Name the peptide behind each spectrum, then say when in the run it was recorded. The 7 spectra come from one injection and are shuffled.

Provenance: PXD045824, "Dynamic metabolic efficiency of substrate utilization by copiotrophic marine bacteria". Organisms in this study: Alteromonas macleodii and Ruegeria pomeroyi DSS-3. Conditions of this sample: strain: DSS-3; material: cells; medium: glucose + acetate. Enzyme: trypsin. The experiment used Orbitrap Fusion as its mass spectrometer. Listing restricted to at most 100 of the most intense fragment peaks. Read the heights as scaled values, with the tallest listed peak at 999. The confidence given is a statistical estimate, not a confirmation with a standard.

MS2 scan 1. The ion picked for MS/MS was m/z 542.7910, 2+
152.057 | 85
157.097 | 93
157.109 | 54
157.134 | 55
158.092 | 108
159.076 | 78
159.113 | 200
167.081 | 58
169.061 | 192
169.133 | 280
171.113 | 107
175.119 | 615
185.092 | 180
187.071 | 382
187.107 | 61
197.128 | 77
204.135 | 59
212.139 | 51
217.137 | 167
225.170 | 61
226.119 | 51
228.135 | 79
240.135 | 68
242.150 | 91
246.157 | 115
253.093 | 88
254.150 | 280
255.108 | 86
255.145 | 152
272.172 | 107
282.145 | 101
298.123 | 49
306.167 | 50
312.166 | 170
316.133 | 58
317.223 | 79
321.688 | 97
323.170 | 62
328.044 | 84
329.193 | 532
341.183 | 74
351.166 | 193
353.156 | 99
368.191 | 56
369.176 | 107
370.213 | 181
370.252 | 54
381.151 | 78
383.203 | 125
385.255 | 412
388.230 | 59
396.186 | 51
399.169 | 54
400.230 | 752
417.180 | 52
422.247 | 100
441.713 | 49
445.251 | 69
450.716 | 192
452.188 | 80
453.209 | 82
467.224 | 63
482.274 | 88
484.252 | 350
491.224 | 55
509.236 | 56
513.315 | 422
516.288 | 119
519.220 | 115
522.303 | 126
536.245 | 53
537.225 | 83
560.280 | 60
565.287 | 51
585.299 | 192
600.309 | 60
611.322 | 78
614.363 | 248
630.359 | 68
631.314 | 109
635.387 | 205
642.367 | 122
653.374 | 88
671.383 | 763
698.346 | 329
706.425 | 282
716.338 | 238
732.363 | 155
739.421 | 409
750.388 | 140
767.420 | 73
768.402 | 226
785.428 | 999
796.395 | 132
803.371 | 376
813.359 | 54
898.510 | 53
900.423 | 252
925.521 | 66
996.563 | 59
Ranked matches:
1) EGINGTIAGPR, confident
Peak assignments: 157.109: y1-H2O | 158.092: y1-NH3 | 159.076: a2 | 169.061: b2-H2O | 171.113: int(GI) | 175.119: y1 | 187.071: b2 | 226.119: int(AGP) | 228.135: int(IN) | 242.150: int(IAG) | 255.145: y2-NH3 | 272.172: y2 | 282.145: b3-H2O | 312.166: y3-NH3 | 329.193: y3 | 383.203: y4-NH3 | 396.186: b4-H2O | 400.230: y4 | 453.209: b5-H2O | 513.315: y5 | 614.363: y6 | 653.374: y7-H2O | 671.383: y7 | 767.420: y8-H2O | 768.402: y8-NH3 | 785.428: y8 | 898.510: y9
Apparently also in the isolation window: SVPSMTPPDR (2+, m/z 543.77): 187.107: b2 | 484.252: y4 | 585.299: y5 | 716.338: y6 | 803.371: y7 | 900.423: y8
Retention time: 51.8 min

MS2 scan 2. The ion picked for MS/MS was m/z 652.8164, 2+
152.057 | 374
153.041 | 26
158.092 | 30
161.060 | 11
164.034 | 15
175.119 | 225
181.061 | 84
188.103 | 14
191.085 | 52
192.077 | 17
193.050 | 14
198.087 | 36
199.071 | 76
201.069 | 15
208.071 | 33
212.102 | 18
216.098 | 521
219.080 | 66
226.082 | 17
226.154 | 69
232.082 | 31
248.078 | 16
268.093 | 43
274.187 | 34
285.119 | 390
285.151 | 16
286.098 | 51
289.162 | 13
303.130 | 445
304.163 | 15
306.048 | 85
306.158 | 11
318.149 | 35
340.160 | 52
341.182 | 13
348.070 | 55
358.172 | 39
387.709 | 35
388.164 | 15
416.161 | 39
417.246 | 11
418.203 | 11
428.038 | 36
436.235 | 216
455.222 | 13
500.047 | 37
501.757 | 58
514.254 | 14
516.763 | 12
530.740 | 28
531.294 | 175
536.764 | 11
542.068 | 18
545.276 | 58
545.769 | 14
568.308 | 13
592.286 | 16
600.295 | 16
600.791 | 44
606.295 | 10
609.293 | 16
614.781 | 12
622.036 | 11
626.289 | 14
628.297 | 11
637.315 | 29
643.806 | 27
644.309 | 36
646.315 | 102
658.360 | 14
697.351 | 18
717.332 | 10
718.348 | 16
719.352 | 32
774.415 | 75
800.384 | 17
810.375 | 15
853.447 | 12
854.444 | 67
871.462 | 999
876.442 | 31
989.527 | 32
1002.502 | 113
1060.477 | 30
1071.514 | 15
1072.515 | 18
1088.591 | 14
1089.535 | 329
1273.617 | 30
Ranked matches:
1) SQSMPKDNIER, confident
Peak assignments: 158.092: y1-NH3 | 175.119: y1 | 188.103: a2 | 191.085: int(SM-CO) | 198.087: b2-H2O | 199.071: b2-NH3 | 201.069: int(SM-H2O) | 216.098: b2 | 219.080: int(SM) | 226.154: int(PK) | 285.119: b3-H2O | 303.130: b3 | 304.163: y2 | 341.182: int(PKD) | 358.172: int(KDN) | 387.709: y6²⁺ | 416.161: b4-H2O | 417.246: y3 | 436.235: y7²⁺ | 455.222: int(PKDN) | 501.757: y8²⁺ | 545.276: y9²⁺ | 568.308: int(PKDNI) | 600.295: y10-H2O²⁺ | 600.791: y10-NH3²⁺ | 643.806: precursor-H2O²⁺ | 644.309: precursor-NH3²⁺ | 646.315: y5 | 697.351: int(PKDNIE) | 774.415: y6 | 853.447: y7-H2O | 854.444: y7-NH3 | 871.462: y7 | 1002.502: y8 | 1072.515: y9-NH3 | 1089.535: y9
Retention time: 37.7 min

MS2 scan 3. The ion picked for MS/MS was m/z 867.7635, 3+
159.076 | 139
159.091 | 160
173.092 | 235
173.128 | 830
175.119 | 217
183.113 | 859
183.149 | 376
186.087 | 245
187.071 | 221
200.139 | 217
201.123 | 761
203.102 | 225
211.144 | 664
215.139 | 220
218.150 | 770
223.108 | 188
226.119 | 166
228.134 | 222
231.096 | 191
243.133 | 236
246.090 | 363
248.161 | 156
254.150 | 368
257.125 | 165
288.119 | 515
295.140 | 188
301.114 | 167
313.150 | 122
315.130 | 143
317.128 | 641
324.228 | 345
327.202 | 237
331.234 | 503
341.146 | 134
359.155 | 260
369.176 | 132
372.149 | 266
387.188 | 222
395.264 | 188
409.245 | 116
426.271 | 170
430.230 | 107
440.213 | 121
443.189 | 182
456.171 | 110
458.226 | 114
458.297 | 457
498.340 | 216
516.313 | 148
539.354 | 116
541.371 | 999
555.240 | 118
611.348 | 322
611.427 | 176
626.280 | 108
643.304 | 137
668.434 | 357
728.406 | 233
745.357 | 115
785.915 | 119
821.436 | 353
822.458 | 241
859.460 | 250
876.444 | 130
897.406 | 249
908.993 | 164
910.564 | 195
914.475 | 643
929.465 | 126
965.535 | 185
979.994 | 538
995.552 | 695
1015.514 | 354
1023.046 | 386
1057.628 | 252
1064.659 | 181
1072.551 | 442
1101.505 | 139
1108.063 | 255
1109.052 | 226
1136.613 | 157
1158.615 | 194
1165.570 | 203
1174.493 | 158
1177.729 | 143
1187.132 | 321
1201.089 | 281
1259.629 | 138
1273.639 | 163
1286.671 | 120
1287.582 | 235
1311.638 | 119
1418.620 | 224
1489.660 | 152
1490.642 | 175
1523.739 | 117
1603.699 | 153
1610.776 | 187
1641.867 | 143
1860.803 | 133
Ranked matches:
1) VTADANAMWADEANRAEMLPLIAK, confident
Peak assignments: 159.091: immonium W | 173.128: a2 | 183.113: b2-H2O | 200.139: y2-H2O | 201.123: b2 | 218.150: y2 | 254.150: b3-H2O | 257.125: int(ANA) | 288.119: int(TAD) | 301.114: int(DAN) | 315.130: int(EAN) | 317.128: int(NAM) | 324.228: int(LPL) | 331.234: y3 | 359.155: int(TADA) | 369.176: b4-H2O | 372.149: int(ADAN) | 387.188: b4 | 395.264: int(PLIA) | 430.230: a5 | 440.213: b5-H2O | 458.226: b5 | 541.371: y5 | 555.240: b6-NH3 | 626.280: b7-NH3 | 643.304: b7 | 728.406: y13²⁺ | 785.915: y14²⁺ | 821.436: y15²⁺ | 914.475: y16²⁺ | 979.994: y17²⁺ | 1015.514: y18²⁺ | 1108.063: y20²⁺ | 1165.570: y21²⁺ | 1201.089: y22²⁺ | 1641.867: y15
Retention time: 113.3 min

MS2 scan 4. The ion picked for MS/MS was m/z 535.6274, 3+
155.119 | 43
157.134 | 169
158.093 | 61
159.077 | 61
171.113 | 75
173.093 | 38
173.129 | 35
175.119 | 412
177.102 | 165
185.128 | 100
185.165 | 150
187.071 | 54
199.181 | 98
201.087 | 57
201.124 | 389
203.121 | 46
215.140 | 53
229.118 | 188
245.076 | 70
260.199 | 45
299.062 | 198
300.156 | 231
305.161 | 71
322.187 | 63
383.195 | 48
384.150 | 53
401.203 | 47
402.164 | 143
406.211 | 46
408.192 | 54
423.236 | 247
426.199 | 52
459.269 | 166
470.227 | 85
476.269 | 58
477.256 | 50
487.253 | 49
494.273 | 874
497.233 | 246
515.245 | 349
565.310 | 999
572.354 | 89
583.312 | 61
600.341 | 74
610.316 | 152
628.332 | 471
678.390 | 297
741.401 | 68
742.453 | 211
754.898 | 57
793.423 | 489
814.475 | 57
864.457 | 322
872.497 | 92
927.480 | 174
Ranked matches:
1) IGGSEALLADLAATFR, confident
Peak assignments: 157.134: int(AL-CO) | 158.093: y1-NH3 | 159.077: int(AD-CO) | 171.113: b2 | 173.093: int(AT) | 175.119: y1 | 185.128: int(AL) | 187.071: int(AD) | 201.087: int(EA) | 201.124: int(DL-CO) | 229.118: int(DL) | 300.156: int(LAD) | 305.161: y2-NH3 | 322.187: y2 | 401.203: int(SEAL) | 406.211: y3-NH3 | 423.236: y3 | 426.199: b5-H2O | 487.253: a6 | 494.273: y4 | 497.233: b6-H2O | 515.245: b6 | 565.310: y5 | 610.316: b7-H2O | 628.332: b7 | 678.390: y6 | 793.423: y7 | 864.457: y8 | 927.480: b10
Retention time: 139.9 min

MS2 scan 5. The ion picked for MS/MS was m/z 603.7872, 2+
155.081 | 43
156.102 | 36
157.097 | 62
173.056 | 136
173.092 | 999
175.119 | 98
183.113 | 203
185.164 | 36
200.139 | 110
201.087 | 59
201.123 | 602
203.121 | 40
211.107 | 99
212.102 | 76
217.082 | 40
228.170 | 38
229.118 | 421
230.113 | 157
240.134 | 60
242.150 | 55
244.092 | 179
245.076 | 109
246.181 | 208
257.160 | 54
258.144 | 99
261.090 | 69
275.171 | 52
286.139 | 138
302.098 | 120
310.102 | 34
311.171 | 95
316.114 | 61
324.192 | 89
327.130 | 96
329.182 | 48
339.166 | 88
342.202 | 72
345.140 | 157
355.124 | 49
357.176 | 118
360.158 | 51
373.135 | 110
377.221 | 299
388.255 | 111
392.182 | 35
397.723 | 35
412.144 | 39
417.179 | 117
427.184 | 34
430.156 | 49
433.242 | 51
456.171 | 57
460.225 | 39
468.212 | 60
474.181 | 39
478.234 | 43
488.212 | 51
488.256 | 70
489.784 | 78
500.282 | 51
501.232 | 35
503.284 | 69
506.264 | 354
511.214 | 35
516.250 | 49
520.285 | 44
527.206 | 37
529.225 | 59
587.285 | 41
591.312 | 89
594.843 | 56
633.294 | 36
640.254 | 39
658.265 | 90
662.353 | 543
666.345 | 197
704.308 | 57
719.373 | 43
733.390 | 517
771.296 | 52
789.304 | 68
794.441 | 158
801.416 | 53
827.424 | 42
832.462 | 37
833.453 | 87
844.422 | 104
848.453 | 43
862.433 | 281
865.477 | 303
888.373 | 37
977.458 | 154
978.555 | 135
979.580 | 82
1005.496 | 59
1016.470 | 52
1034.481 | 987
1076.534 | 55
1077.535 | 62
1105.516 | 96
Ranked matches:
1) TAGDEAGVEMVK, confident
Peak assignments: 155.081: b2-H2O | 157.097: int(GV) | 173.056: int(GD) | 173.092: b2 | 201.087: int(EA) | 201.123: int(VE-CO) | 211.107: int(VE-H2O) | 212.102: b3-H2O | 217.082: int(DE-CO) | 228.170: y2-H2O | 229.118: int(VE) | 230.113: b3 | 244.092: int(AGD) | 245.076: int(DE) | 246.181: y2 | 261.090: int(EM) | 286.139: int(GVE) | 302.098: int(GDE) | 316.114: int(DEA) | 327.130: b4-H2O | 345.140: b4 | 357.176: int(EAGV) | 360.158: int(VEM) | 373.135: int(AGDE) | 377.221: y3 | 417.179: int(GVEM) | 456.171: b5-H2O | 474.181: b5 | 488.256: y4-H2O | 506.264: y4 | 527.206: b6-H2O | 662.353: y6 | 733.390: y7 | 844.422: y8-H2O | 862.433: y8 | 977.458: y9 | 1016.470: y10-H2O | 1034.481: y10 | 1105.516: y11
Retention time: 51.7 min

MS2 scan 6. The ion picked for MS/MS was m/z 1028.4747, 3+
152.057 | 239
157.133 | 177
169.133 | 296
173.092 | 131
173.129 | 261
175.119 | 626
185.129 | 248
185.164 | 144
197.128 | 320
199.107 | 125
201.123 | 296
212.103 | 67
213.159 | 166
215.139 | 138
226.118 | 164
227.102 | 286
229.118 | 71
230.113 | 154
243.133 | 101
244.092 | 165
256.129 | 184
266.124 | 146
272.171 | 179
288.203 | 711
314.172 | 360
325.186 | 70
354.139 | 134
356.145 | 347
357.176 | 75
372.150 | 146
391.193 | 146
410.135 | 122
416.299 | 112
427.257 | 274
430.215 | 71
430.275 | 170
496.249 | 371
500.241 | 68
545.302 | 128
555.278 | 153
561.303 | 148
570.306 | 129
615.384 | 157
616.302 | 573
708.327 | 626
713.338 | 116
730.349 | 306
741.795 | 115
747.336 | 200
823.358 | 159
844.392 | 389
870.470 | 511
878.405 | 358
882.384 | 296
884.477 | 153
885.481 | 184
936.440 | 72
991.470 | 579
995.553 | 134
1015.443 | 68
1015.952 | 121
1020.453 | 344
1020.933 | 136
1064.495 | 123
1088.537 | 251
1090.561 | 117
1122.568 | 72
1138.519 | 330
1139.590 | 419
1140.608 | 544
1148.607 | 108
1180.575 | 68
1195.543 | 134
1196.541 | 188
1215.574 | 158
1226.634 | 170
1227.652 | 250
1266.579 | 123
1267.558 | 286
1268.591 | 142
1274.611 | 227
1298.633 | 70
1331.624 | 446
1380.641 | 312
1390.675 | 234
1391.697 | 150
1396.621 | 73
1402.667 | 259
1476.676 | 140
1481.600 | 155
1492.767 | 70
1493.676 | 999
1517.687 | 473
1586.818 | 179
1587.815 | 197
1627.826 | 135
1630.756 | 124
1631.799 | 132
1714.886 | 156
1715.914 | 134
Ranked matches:
1) VIFM(ox)DAGQIVEQNEPEEFFNNPQSER, confident
Peak assignments: 175.119: y1 | 185.164: a2 | 213.159: b2 | 244.092: int(DAG) | 354.139: int(EQN-H2O) | 356.145: int(EPE) | 357.176: int(VEQ) | 372.150: int(EQN) | 391.193: y3 | 410.135: int(FM(ox)D) | 616.302: y5 | 730.349: y6 | 747.336: y12²⁺ | 844.392: y7 | 878.405: b8 | 991.470: y8 | 1090.561: b10 | 1138.519: y9 | 1267.558: y10 | 1396.621: y11 | 1493.676: y12
Apparently also in the isolation window: AIELIDAGGESMPLDDLAAR (2+, m/z 1029.01): 185.129: b2 | 314.172: b3 | 427.257: b4 | 430.275: y4 | 545.302: y5 | 870.470: y8 | 1088.537: y10 | 1274.611: y12 | 1331.624: y13 | 1402.667: y14 | 1517.687: y15
Retention time: 114.2 min

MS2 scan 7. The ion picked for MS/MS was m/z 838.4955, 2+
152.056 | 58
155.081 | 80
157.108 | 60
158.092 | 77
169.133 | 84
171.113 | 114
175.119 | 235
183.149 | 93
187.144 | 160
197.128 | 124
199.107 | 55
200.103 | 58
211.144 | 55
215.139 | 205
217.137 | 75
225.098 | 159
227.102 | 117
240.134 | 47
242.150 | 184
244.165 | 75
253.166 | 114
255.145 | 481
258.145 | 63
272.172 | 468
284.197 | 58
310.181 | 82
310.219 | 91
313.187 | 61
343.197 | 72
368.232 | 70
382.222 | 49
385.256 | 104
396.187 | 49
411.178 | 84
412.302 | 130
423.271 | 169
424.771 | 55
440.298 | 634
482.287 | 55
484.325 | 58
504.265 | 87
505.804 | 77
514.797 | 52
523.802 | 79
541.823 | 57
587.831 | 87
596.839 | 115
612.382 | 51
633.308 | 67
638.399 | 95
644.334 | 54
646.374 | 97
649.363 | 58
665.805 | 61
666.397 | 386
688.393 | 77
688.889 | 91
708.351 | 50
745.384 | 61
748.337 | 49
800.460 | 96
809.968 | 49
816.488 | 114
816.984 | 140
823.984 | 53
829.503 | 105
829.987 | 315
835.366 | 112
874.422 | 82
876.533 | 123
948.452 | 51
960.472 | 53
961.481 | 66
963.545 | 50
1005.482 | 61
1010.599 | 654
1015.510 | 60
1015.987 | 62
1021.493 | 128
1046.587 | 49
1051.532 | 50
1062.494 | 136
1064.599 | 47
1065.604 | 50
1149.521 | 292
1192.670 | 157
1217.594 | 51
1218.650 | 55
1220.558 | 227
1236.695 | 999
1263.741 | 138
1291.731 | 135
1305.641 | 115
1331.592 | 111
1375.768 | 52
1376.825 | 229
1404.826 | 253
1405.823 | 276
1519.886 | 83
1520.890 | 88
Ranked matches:
1) LGLRPEPISTQVIPR, confident
Peak assignments: 157.108: y1-H2O | 158.092: y1-NH3 | 171.113: b2 | 175.119: y1 | 183.149: int(PI-CO) | 199.107: int(PE-CO) | 211.144: int(PI) | 227.102: int(PE) | 255.145: y2-NH3 | 272.172: y2 | 284.197: b3 | 368.232: y3-NH3 | 382.222: b7²⁺ | 385.256: y3 | 412.302: a4 | 423.271: b4-NH3 | 440.298: b4 | 482.287: b9²⁺ | 484.325: y4 | 505.804: y9²⁺ | 523.802: b10-H2O²⁺ | 587.831: b11-H2O²⁺ | 596.839: b11²⁺ | 612.382: y5 | 638.399: a6 | 646.374: b12²⁺ | 649.363: b6-NH3 | 666.397: b6 | 688.393: y12-NH3²⁺ | 688.889: y12-NH3²⁺ 13C | 800.460: y7 | 829.503: precursor-H2O²⁺ | 829.987: precursor-NH3²⁺ | 876.533: b8 | 1010.599: y9 | 1046.587: b10-H2O | 1064.599: b10 | 1065.604: b10 13C | 1192.670: b11 | 1236.695: y11 | 1263.741: a12 | 1291.731: b12 | 1375.768: y12-NH3 | 1376.825: a13 | 1404.826: b13 | 1405.823: b13 13C
Retention time: 83.3 min